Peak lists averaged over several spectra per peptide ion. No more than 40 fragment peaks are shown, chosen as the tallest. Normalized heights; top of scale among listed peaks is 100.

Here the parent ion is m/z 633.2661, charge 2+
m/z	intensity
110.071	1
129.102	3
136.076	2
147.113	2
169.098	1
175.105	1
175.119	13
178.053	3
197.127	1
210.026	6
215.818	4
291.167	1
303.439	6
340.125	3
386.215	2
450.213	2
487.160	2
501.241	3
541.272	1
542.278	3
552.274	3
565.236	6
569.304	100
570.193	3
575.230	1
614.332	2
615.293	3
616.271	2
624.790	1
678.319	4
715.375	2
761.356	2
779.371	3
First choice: Q[Gln->pyro-Glu]NNM[Oxidation]TLDQM[Oxidation]R
Assignment confidence: confident
Modifications: cyclisation to pyroglutamate on Q1, oxidation on M4 and oxidation on M9; Formula: C48H80N16O20S2; Residues whose order the peaks leave open: Q1-N3, Q8-M9
Ion assignments: 175.119: y1, 340.125: b3, 386.215: y3-CH4SO, 450.213: y3, 487.160: b4, 501.241: y4-CH4SO, 565.236: y4, 570.193: b5-H2O, 614.332: y5-CH4SO, 678.319: y5, 715.375: y6-CH4SO, 761.356: y6-H2O, 779.371: y6

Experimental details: The sample was prepared from Escherichia coli. How were the ions fragmented? By HCD.